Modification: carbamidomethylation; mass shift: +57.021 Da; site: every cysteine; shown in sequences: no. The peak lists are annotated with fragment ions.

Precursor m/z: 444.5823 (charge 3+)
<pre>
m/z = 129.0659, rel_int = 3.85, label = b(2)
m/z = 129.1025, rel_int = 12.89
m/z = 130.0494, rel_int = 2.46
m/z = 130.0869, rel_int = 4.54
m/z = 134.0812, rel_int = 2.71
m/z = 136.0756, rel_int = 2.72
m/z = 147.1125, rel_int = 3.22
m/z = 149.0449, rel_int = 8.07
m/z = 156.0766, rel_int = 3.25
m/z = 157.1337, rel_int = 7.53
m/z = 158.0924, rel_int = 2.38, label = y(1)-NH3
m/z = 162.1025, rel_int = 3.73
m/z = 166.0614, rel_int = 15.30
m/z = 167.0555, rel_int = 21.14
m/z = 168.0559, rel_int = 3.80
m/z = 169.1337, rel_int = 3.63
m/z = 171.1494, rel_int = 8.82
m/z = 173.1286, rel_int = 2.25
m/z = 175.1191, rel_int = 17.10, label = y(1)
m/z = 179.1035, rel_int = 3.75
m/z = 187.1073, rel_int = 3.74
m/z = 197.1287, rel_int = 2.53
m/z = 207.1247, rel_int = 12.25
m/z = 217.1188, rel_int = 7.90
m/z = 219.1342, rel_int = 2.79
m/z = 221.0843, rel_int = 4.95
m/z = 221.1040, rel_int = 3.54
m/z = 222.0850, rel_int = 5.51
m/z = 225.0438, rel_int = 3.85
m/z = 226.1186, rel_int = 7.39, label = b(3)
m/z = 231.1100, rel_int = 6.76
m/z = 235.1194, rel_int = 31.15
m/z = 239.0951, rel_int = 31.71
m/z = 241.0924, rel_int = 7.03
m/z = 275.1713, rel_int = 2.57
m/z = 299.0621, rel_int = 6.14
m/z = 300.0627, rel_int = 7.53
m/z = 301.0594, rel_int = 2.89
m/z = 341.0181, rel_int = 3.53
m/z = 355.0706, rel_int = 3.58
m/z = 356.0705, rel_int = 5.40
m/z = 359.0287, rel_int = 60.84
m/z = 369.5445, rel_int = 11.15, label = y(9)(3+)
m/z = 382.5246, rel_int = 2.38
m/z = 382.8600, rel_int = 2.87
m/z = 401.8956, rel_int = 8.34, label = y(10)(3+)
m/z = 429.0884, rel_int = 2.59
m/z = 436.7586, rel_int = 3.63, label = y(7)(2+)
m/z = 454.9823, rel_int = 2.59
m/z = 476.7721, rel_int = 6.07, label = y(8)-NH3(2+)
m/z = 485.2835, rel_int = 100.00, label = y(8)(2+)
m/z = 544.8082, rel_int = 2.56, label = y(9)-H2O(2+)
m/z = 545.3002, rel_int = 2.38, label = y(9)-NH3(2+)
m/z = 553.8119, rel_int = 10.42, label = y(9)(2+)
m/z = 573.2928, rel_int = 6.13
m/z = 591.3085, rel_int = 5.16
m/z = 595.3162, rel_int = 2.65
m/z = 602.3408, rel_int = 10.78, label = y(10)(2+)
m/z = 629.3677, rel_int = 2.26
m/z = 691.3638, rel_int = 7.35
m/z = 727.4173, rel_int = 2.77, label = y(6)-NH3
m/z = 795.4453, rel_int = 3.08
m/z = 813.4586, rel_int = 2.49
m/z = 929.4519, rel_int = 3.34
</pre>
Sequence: GAPHPQVQSVRR - 0.75
Neutral mass: 1330.725 Da

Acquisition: Sample organism: Homo sapiens. Sample details: material: lens fiber cells; extract: urea-insoluble fraction; lens region: outer nucleus. The enzyme used for digestion was trypsin. Recorded with HCD fragmentation (instrument: Q Exactive).